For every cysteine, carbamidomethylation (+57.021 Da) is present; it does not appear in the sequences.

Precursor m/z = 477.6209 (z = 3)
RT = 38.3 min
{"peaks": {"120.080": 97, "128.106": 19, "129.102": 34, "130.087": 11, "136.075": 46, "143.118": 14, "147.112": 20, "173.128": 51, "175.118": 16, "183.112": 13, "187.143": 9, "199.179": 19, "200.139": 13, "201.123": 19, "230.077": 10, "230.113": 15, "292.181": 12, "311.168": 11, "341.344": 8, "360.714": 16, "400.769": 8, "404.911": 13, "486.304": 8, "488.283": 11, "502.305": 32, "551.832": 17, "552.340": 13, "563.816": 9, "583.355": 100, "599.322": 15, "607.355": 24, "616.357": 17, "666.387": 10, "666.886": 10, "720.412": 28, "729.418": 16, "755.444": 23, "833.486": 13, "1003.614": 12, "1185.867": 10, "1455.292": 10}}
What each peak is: {"a2": 173.128, "y1": 175.118, "b2-H2O": 183.112, "b2": 201.123, "internal-TQ": 230.113, "y5^2+": 292.181, "b3-H2O": 311.168, "y6^2+": 360.714, "y4": 486.304, "y9^2+": 502.305, "y10^2+": 551.832, "b11-NH3^2+": 563.816, "y5": 583.355, "y11-NH3^2+": 607.355, "y12^2+": 666.387, "y12^2+ 13C": 666.886, "y6": 720.412, "y7": 833.486, "y9": 1003.614}
Match: VTQVGIIHPPTLR
Probability correct: 0.99
Modified residues: none
Calculated monoisotopic mass: 1429.8405 Da
Matched intensity: 49%
Backbone bonds with an ion: 9 of 12
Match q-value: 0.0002

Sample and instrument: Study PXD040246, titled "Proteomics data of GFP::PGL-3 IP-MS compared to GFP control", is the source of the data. The sample was taken from Caenorhabditis elegans. The sample: material: embryos; treatment: heat stress (26 °C); extract: GFP-Trap immunoprecipitation. Digestion protease: trypsin. Which instrument and fragmentation? Orbitrap Exploris 480 and HCD.